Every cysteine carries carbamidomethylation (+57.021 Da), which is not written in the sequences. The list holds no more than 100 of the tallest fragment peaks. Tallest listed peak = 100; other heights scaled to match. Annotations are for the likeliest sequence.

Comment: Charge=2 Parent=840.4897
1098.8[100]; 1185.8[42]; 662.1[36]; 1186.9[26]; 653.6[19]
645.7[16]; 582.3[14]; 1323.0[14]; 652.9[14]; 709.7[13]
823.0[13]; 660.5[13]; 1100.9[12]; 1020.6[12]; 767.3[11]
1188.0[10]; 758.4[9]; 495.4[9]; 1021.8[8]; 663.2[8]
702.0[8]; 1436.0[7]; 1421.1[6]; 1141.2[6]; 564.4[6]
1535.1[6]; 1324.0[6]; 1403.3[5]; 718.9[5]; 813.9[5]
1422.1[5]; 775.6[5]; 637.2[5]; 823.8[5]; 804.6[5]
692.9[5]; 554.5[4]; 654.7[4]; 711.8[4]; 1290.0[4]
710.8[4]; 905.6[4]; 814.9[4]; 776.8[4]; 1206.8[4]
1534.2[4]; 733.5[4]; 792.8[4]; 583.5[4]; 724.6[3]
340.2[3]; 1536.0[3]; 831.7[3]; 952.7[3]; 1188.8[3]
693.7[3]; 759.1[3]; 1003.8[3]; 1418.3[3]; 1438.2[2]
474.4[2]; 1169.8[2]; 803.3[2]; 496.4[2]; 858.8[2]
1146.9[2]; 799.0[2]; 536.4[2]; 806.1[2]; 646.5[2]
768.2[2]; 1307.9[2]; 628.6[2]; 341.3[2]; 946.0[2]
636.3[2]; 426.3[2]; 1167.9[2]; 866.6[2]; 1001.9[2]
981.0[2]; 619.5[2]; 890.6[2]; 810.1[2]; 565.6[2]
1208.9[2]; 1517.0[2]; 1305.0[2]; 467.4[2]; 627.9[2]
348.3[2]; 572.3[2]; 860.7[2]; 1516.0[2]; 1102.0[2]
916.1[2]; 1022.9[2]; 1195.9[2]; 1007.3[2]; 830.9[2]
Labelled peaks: 474.4 y4; 660.5 y6; 775.6 y7; 1001.9 y9; 1098.8 y10; 1185.8 y11; 1323.0 y12; 662.1 y12²⁺; 1436.0 y13; 767.3 y14²⁺; 495.4 b4; 582.3 b5; 905.6 b8; 1020.6 b9; 1206.8 b11; 1307.9 b12; 1167.9 y11-H2O; 652.9 y12-H2O²⁺; 709.7 y13-H2O²⁺; 340.2 b3-H2O; 564.4 b5-H2O; 645.7 b12-H2O²⁺; 831.7 prec-H2O²⁺; 496.4 b4 13C; 565.6 b5-H2O 13C; 583.5 b5 13C; 1021.8 b9 13C; 1186.9 y11 13C; 1324.0 y12 13C
Hits:
1. FPLHSPIIDSVTLIK (prob. 99%)
Mods: none; Chemical formula: C80H130N18O21; Precursor error: -0.6 ppm; Intensity explained: 59%; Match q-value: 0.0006; From protein: Large ribosomal subunit protein bL19 (rplS, Q6MTI0); Neutral mass: 1678.965 Da; Cleavage: one end was not made by the enzyme; Order not shown by the fragments: S10-V11, L13-K15

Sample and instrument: The study's record names Mycoplasmoides genitalium G37 and Mycoplasma mycoides subsp. capri str. GM12. The sample: strain: JCVI-Syn3A; material: membrane-enriched cell fraction; genotype: synthetic minimal genome; medium: SP4 medium with 3 mg/mL maltose; time: stationary phase; extract: trypsin/Lys-C digest, C18 cleanup. Digestion enzyme: trypsin. The spectra were recorded on LTQ Orbitrap Velos Pro. Fragment m/z values are accurate only to about 0.5.